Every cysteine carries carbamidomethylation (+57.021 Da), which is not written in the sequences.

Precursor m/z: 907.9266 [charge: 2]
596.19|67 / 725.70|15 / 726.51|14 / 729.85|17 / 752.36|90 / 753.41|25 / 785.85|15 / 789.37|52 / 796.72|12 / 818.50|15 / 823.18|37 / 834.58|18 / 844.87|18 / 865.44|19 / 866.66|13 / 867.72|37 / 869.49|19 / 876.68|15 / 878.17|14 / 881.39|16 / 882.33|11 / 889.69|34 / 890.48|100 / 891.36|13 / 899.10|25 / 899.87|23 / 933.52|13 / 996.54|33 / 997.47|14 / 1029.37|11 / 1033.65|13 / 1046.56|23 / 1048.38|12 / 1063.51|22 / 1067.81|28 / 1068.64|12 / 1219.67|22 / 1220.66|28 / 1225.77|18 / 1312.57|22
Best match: AVMSNSGTAMLGVGM[Oxidation]STGK
Confidence: highly likely, 90%
Mods: oxidation on M15; Molecular formula: C72H127N21O27S3; Calculated monoisotopic mass: 1813.8372 Da; Mass error: +0.8 ppm; Matched intensity: 43%; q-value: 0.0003; Measured neutral mass: 1813.839 Da
What each peak is: 596.19 y6 | 752.36 y8 | 753.41 y8 isotope | 823.18 y17++ | 865.44 y9 | 899.10 parent-H2O++ | 933.52 b10-NH3 | 996.54 y10 | 997.47 y10 isotope | 1046.56 b11-NH3 | 1063.51 b11 | 1219.67 b13 | 1225.77 y13 | 1312.57 y14

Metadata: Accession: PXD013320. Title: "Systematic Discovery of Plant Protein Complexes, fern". The sample under study is from Ceratopteris richardii. Recorded for this sample: run type: fraction series; material: frond extract; extract: native extract, size exclusion chromatography. Enzyme used for proteolysis: trypsin. Acquisition instrument: Orbitrap Fusion. Fragment tolerance: 0.5 m/z.